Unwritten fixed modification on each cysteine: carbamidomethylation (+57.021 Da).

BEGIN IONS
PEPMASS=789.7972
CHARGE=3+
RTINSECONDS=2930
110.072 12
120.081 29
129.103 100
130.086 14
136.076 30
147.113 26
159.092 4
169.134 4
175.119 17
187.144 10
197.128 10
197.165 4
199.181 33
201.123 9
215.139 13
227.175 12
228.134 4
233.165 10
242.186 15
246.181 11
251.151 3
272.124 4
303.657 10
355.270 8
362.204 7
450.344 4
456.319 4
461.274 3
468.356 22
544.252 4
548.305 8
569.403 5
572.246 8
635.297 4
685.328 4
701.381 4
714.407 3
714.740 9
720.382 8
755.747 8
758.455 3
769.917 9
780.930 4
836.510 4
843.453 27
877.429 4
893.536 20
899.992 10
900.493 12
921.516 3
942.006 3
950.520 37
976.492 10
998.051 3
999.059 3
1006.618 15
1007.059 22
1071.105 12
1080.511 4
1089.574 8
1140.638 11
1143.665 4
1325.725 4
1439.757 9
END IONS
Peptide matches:
1) ILKLTLFVNGQPRPLESSQVK | secure, 99%
Modified residues: none | Elemental formula: C108H183N29O30 | Theoretical neutral mass: 2366.3686 Da | Mass error: +0.5 ppm | Share of listed intensity explained: 69% | Bond coverage: 13 of 20 | Order not shown by the fragments: G10-Q11, P12-E16, S18-Q19
Fragment annotation: y1 = 147.113 | y2 = 246.181 | y4 = 461.274 | y5 = 548.305 | y10 = 1140.638 | y12 = 1325.725 | y13 = 1439.757 | y13²⁺ = 720.382 | y14²⁺ = 769.917 | y15²⁺ = 843.453 | y16²⁺ = 899.992 | y17²⁺ = 950.520 | y18²⁺ = 1007.059 | y19²⁺ = 1071.105 | y19³⁺ = 714.407 | b2 = 227.175 | b3 = 355.270 | b4 = 468.356 | b5 = 569.403 | y1-H2O = 129.103 | y1-NH3 = 130.086 | y17-NH3²⁺ = 942.006 | y18-H2O²⁺ = 998.051 | b3-H2O²⁺ = 169.134 | b4-H2O = 450.344 | a2 = 199.181 | internal-LT-CO = 187.144 | internal-LT-H2O = 197.128 | internal-LT = 215.139 | internal-QV = 228.134 | internal-LK = 242.186 | internal-TLF = 362.204 | internal-LKLT = 456.319 | imm F = 120.081 | y16²⁺ isotope = 900.493

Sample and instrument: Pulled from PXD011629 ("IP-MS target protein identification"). Conditions of this sample: material: SDS-PAGE gel band of immunoprecipitate; treatment: immunoprecipitation with monoclonal antibody; extract: antibody pull-down, in-gel digest. Digestion of the proteins employed trypsin. Fragmentation technique: HCD.